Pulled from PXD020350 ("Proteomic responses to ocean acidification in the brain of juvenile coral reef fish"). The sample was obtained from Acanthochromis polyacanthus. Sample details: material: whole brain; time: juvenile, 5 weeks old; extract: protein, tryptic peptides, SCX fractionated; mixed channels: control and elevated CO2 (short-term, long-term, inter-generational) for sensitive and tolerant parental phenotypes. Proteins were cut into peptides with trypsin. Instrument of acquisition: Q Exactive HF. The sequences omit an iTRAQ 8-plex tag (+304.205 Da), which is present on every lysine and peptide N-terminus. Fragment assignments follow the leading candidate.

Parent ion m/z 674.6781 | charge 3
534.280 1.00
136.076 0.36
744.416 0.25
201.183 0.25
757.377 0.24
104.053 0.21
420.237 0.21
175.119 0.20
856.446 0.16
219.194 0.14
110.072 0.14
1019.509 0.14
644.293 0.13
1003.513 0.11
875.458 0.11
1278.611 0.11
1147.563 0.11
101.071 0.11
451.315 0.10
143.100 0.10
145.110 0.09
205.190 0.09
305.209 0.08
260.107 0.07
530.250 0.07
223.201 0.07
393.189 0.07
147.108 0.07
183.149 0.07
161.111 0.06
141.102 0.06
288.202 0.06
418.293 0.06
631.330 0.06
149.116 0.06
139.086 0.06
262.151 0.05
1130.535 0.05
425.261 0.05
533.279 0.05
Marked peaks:
m/z 101.071: immonium Q
m/z 104.053: immonium M
m/z 110.072: immonium H
m/z 136.076: immonium Y
m/z 175.119: y1
m/z 260.107: internal MQ
m/z 393.189: y3
m/z 420.237: b1
m/z 530.250: y4
m/z 534.280: b2
m/z 631.330: b3
m/z 644.293: y5
m/z 744.416: b4
m/z 757.377: y6
m/z 856.446: y7
m/z 875.458: b5
m/z 1003.513: b6
m/z 1019.509: y8
m/z 1130.535: y9-NH3
m/z 1147.563: y9
m/z 1278.611: y10
Proposed peptide: DNPLMQYVLNHSMR
Certainty: 99%
PTMs: only the fixed ones
Formula: C80[13C]7H140N25[15N]O25S2
Bonds covered: 12 of 13
Organism: Acanthochromis polyacanthus
Precursor neutral mass: 2021.012 Da